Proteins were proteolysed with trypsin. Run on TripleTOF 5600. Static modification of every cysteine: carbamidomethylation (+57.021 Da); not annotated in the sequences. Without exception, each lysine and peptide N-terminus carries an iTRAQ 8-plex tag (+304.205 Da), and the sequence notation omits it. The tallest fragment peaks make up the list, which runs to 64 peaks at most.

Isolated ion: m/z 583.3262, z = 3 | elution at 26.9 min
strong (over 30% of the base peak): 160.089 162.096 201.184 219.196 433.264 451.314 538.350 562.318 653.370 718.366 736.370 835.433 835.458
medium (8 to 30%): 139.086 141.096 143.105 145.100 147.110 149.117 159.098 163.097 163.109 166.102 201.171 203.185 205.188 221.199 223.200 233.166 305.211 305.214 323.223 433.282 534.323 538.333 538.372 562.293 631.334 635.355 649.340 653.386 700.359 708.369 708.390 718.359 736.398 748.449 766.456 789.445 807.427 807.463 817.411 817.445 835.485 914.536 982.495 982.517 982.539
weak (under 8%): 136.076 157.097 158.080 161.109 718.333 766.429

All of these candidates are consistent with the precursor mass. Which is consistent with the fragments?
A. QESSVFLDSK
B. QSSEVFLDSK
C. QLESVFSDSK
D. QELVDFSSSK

Answer: A
Matched fragment ions of the b and y series: 10 for A, 8 for B, 4 for C and 4 for D.

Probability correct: 99%
Interpreted peaks:
451.31  y1
538.35  y2
653.37  y3
766.46  y4
433.26  b1
562.32  b2
649.34  b3
736.37  b4
835.46  b5
982.52  b6
635.36  y3-H2O
748.45  y4-H2O
631.33  b3-H2O
718.37  b4-H2O
817.45  b5-H2O
534.32  a2
305.21  intact tag